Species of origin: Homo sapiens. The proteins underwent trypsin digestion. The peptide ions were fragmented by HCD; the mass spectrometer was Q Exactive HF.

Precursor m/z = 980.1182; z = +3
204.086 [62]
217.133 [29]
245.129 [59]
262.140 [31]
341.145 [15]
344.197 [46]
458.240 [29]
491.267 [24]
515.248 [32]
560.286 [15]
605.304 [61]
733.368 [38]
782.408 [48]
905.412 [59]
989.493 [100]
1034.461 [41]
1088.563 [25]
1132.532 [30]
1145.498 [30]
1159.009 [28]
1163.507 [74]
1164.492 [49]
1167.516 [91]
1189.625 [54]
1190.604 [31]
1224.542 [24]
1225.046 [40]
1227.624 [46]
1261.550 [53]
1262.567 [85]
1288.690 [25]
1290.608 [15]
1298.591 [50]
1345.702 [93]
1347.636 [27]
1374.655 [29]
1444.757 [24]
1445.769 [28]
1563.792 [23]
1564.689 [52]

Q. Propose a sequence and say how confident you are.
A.
#1 FPVFNPATEEELC[Propionamide]QVEEGDKEDVDK (prob. 98%)

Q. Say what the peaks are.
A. b20²⁺ at 1167.516; y11 at 1262.567; y10 at 1163.507; b5 at 605.304; b2 at 245.129; y8 at 905.412; b11 at 1261.550; y13 at 1564.689; b3 at 344.197; y9 at 1034.461; y21²⁺ isotope at 1225.046; y6 at 733.368; y2 at 262.140; y10-H2O at 1145.498; b10 at 1132.532; internal PVFN at 458.240; b12 at 1374.655; a2 at 217.133; b20-NH3²⁺ at 1159.009; b4 at 491.267; y21²⁺ at 1224.542

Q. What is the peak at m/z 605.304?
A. The peak at m/z 605.304 comes from b5, that is, the first 5 residues (FPVFN), charge 1+.

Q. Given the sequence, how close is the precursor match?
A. The calculated m/z equals 980.1148; accordingly, the error equals +3.5 ppm.

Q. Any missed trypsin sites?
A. Missed after K20; count 1.

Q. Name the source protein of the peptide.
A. Aldehyde dehydrogenase 1A1 (ALDH1A1, P00352), residues 38 to 62.